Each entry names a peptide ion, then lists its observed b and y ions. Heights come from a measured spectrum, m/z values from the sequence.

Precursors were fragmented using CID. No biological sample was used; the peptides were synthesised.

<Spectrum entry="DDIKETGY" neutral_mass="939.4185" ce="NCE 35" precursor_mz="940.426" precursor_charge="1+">
<mz>825.399 759.352 710.372 702.330 601.283 597.288 472.240 469.193 344.145</mz>
<intensity>16 27 100 45 46 28 14 1 8</intensity>
<assignment>"y7" "b7" "y6" "b6" "b5" "y5" "b4" "y4" "b3"</assignment>
</Spectrum>

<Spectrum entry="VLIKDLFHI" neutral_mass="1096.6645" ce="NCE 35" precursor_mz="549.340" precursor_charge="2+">
<mz>998.603 966.577 885.519 829.518 772.435 682.450 644.340 569.366 529.313 499.805 483.792 454.339 443.263 416.229 386.721 326.244 285.186 269.161 213.160</mz>
<intensity>1 3 39 37 36 6 28 10 13 25 100 2 46 8 6 5 3 17 24</intensity>
<assignment>"y8" "b8" "y7" "b7" "y6" "b6" "y5" "b5" "y4" "y8++" "b8++" "b4" "y7++" "y3" "y6++" "b3" "b5++" "y2" "b2"</assignment>
</Spectrum>

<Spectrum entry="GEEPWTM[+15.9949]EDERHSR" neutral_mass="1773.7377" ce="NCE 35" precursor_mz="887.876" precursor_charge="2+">
<mz>1091.399 847.329 799.381 794.844 757.304 730.323 684.354 555.311 399.210</mz>
<intensity>22 89 11 78 11 100 100 22 22</intensity>
<assignment>"b9" "b7" "y6" "y12++" "b12++" "y11++" "y5" "y4" "y3"</assignment>
</Spectrum>

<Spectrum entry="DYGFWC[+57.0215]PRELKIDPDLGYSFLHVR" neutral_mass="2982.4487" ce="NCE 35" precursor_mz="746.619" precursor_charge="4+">
<mz>1324.578 1303.679 1230.570 1211.494 1158.102 1157.036 1113.520 1091.600 1031.988 1003.477 978.516 956.815 951.510 946.935 921.494 902.460 889.422 886.988 883.453 858.411 840.896 830.446 829.297 820.716 783.382 772.404 771.693 766.399 758.431 726.840 719.060 709.857 686.709 671.399 669.267 662.793 652.343 634.676 606.251 591.661 553.967 546.303 524.330 489.761 483.187 461.251 411.246 379.719 336.119 279.098 274.187</mz>
<intensity>1 5 3 2 2 3 3 4 15 4 6 2 2 7 4 100 3 4 13 2 13 5 5 1 4 13 1 5 15 5 18 4 2 14 6 5 24 2 1 5 2 6 10 4 3 3 8 4 7 5 2</intensity>
<assignment>"b10" "y11" "b20++" "b9" "y19++" "b19++" "b18++" "y9" "b17++" "b16++" "y8" "y23+++" "y16++" "b15++" "y7" "y22+++" "b14++" "y15++" "y21+++" "b21+++" "b13++" "y14++" "b6" "b20+++" "b12++" "y19+++" "b19+++" "y13++" "y6" "b11++" "y18+++" "y12++" "y17+++" "y5" "b5" "b10++" "y11++" "y16+++" "b9++" "y15+++" "y14+++" "y9++" "y4" "y8++" "b4" "y7++" "y3" "y6++" "b3" "b2" "y2"</assignment>
</Spectrum>

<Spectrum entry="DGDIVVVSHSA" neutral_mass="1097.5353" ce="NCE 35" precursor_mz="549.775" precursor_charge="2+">
<mz>1009.495 922.463 811.467 785.404 698.383 599.315 505.251 500.246 492.261 463.751 461.735 401.178 314.146 300.161 288.083 177.087 173.056</mz>
<intensity>2 36 9 21 87 100 13 97 5 2 16 60 16 3 18 8 2</intensity>
<assignment>"b10" "b9" "y8" "b8" "y7" "y6" "b10++" "y5" "y10++" "y9++" "b9++" "y4" "y3" "y6++" "b3" "y2" "b2"</assignment>
</Spectrum>

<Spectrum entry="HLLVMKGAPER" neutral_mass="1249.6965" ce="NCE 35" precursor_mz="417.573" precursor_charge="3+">
<mz>788.408 722.438 657.368 594.343 557.326 538.800 529.273 500.784 474.278 472.251 463.303 444.242 425.752 401.214 394.708 390.233 364.234 361.723 329.188 304.162 297.675 265.140 251.150 232.155 201.111 175.119</mz>
<intensity>3 6 10 41 37 12 100 33 8 12 26 7 6 43 11 11 10 3 14 4 2 1 22 2 12 17</intensity>
<assignment>"y7" "b6" "y6" "b5" "y10++" "b10++" "y5" "y9++" "b9++" "y4" "b4" "y8++" "b8++" "y3" "y7++" "b7++" "b3" "b6++" "y6++" "y2" "b5++" "y5++" "b2" "b4++" "y3++" "y1"</assignment>
</Spectrum>

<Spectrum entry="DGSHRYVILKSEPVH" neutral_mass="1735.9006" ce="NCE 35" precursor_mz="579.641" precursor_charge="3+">
<mz>1041.548 928.464 922.536 815.379 811.444 809.452 791.423 782.933 741.889 739.417 716.311 696.367 693.362 670.888 628.841 568.273 553.248 521.277 511.306 481.241 464.735 461.771 408.193 405.229 358.659 352.198 348.687</mz>
<intensity>23 19 3 13 4 12 100 17 1 6 3 16 13 1 6 46 4 20 1 3 36 4 22 4 4 13 4</intensity>
<assignment>"b9" "b8" "y8" "b7" "y14++" "y7" "b14++" "y13++" "b13++" "y12++" "b6" "y6" "b12++" "y11++" "b11++" "y5" "b5" "b9++" "y9++" "y4" "b8++" "y8++" "b7++" "y7++" "b6++" "y3" "y6++"</assignment>
</Spectrum>

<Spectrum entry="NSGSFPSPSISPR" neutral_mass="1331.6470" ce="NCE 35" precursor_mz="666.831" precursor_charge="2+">
<mz>1131.579 1074.558 1061.490 987.526 974.458 861.374 840.457 743.405 677.289 656.373 609.809 590.257 566.293 494.267 493.204 472.288 420.732 359.204 346.136 328.690 272.172 259.104 202.082</mz>
<intensity>3 3 2 14 6 12 100 4 11 13 3 1 3 8 11 5 2 9 4 1 2 1 1</intensity>
<assignment>"y11" "y10" "b11" "y9" "b10" "b9" "y8" "y7" "b7" "y6" "y12++" "b6" "y11++" "y9++" "b5" "y4" "y8++" "y3" "b4" "y6++" "y2" "b3" "b2"</assignment>
</Spectrum>

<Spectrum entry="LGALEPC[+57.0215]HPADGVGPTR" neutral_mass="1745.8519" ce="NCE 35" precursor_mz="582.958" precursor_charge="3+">
<mz>878.419 869.448 817.391 788.880 753.362 736.354 701.358 696.820 687.827 659.316 632.299 586.331 503.757 484.277 439.713 435.227 430.241 373.219 355.234 242.150 171.113</mz>
<intensity>2 5 24 17 16 2 1 18 32 3 100 2 4 12 3 4 3 1 4 8 2</intensity>
<assignment>"b8" "y9" "y16++" "y15++" "y14++" "b15++" "y7" "y13++" "b14++" "b13++" "y12++" "y6" "y10++" "b5" "b8++" "y9++" "y4" "y3" "b4" "b3" "b2"</assignment>
</Spectrum>

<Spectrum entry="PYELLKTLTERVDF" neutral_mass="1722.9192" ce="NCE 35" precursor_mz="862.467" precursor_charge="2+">
<mz>1463.810 1334.768 1221.684 1188.651 1108.600 1059.609 980.505 958.561 879.457 845.477 813.940 779.927 766.373 744.429 732.409 722.414 672.880 667.888 665.325 616.334 554.803 536.283 530.308 503.250 479.784 440.232 423.242 390.166 281.113 261.123</mz>
<intensity>2 7 14 4 40 6 47 7 10 27 18 100 24 12 12 23 11 4 10 18 4 8 2 21 2 4 2 14 1 4</intensity>
<assignment>"y12" "y11" "y10" "b10" "y9" "b9" "y8" "b8" "y7" "b7" "y13++" "b13++" "y6" "b6" "y12++" "b12++" "b11++" "y11++" "y5" "b5" "y9++" "y4" "b9++" "b4" "b8++" "y7++" "b7++" "b3" "y2" "b2"</assignment>
</Spectrum>